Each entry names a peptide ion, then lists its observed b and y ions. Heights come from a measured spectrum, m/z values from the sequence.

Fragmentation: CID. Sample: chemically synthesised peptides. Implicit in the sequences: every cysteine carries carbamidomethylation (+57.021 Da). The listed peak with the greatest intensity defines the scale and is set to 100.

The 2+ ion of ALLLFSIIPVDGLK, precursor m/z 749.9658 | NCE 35
<pre>
298.213 10 "b3"
317.218 2 "y3"
411.297 9 "b4"
432.245 3 "y4"
531.314 2 "y5"
558.365 17 "b5"
601.363 2 "y11^2+"
628.366 100 "y6"
645.397 14 "b6"
657.905 5 "y12^2+"
741.451 83 "y7"
758.481 11 "b7"
854.535 33 "y8"
871.565 35 "b8"
941.567 54 "y9"
1067.686 2 "b10"
1088.635 44 "y10"
1182.713 1 "b11"
1201.719 8 "y11"
1314.803 1 "y12"
1352.819 4 "b13"
</pre>

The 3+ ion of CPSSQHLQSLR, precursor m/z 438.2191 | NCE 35
<pre>
258.091 2 "b2"
308.692 4 "y5^2+"
345.123 2 "b3"
349.140 7 "b6^2+"
375.235 5 "y3"
377.222 7 "y6^2+"
405.682 6 "b7^2+"
432.155 100 "b4"
469.711 1 "b8^2+"
484.767 10 "y8^2+"
503.294 10 "y4"
528.283 31 "y9^2+"
560.213 2 "b5"
576.810 9 "y10^2+"
616.378 7 "y5"
697.272 3 "b6"
</pre>

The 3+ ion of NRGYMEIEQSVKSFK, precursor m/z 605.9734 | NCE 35
<pre>
246.122 2 "b4^2+"
255.158 1 "y4^2+"
271.151 3 "b2"
294.181 6 "y2"
304.692 1 "y5^2+"
311.642 8 "b5^2+"
328.173 7 "b3"
348.208 5 "y6^2+"
376.163 8 "b6^2+"
381.213 27 "y3"
412.237 13 "y7^2+"
432.705 9 "b7^2+"
476.759 12 "y8^2+"
491.236 31 "b4"
497.227 14 "b8^2+"
509.308 20 "y4"
533.301 38 "y9^2+"
561.256 22 "b9^2+"
597.822 46 "y10^2+"
608.377 2 "y5"
622.277 28 "b5"
654.306 11 "b11^2+"
663.342 10 "y11^2+"
695.409 63 "y6"
718.354 7 "b12^2+"
744.874 12 "y12^2+"
751.319 100 "b6"
761.870 19 "b13^2+"
773.385 10 "y13^2+"
823.467 41 "y7"
835.404 29 "b14^2+"
851.435 6 "y14^2+"
864.403 51 "b7"
952.510 34 "y8"
993.446 28 "b8"
1065.594 13 "y9"
1121.504 4 "b9"
1194.636 1 "y10"
1208.536 2 "b10"
1307.605 8 "b11"
</pre>

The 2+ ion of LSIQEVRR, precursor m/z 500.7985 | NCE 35
<pre>
175.119 100 "y1"
201.123 20 "b2"
280.169 2 "y4^2+"
314.207 28 "b3"
331.220 15 "y2"
344.198 22 "y5^2+"
400.741 51 "y6^2+"
413.743 36 "b7^2+"
430.288 50 "y3"
442.266 16 "b4"
444.257 48 "y7^2+"
559.331 20 "y4"
571.309 8 "b5"
670.377 71 "b6"
687.390 24 "y5"
800.474 4 "y6"
826.478 93 "b7"
887.506 2 "y7"
</pre>

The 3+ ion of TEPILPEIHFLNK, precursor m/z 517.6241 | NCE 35
<pre>
231.098 10 "b2"
441.234 36 "b4"
555.819 1 "y9^2+"
660.887 100 "y11^2+"
</pre>

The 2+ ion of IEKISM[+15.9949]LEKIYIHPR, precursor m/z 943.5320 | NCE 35
<pre>
272.172 8 "y2"
371.229 7 "b3"
409.231 36 "y3"
463.782 1 "y7^2+"
484.313 18 "b4"
522.315 18 "y4"
528.303 1 "y8^2+"
571.345 6 "b5"
584.846 12 "y9^2+"
685.378 100 "y5"
701.879 10 "y11^2+"
718.380 8 "b6"
739.420 4 "b12^2+"
758.421 16 "y12^2+"
798.462 43 "y6"
807.950 7 "b13^2+"
822.469 66 "y13^2+"
831.464 7 "b7"
856.476 6 "b14^2+"
886.990 9 "y14^2+"
926.557 73 "y7"
960.507 11 "b8"
1055.600 40 "y8"
1088.602 16 "b9"
1168.684 25 "y9"
1201.686 21 "b10"
1315.719 9 "y10"
1364.749 10 "b11"
1402.751 37 "y11"
1477.833 29 "b12"
1515.835 6 "y12"
1614.892 26 "b13"
1643.930 2 "y13"
1711.945 9 "b14"
</pre>

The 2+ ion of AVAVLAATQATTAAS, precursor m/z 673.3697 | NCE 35
<pre>
242.150 13 "b3"
341.218 20 "b4"
349.172 13 "y4"
450.219 27 "y5"
454.302 27 "b5"
521.257 60 "y6"
525.340 47 "b6"
596.377 100 "b7"
649.315 40 "y7"
697.424 33 "b8"
750.363 53 "y8"
821.400 33 "y9"
825.483 27 "b9"
892.437 27 "y10"
896.520 47 "b10"
997.568 53 "b11"
1005.521 13 "y11"
1098.615 93 "b12"
1169.652 40 "b13"
</pre>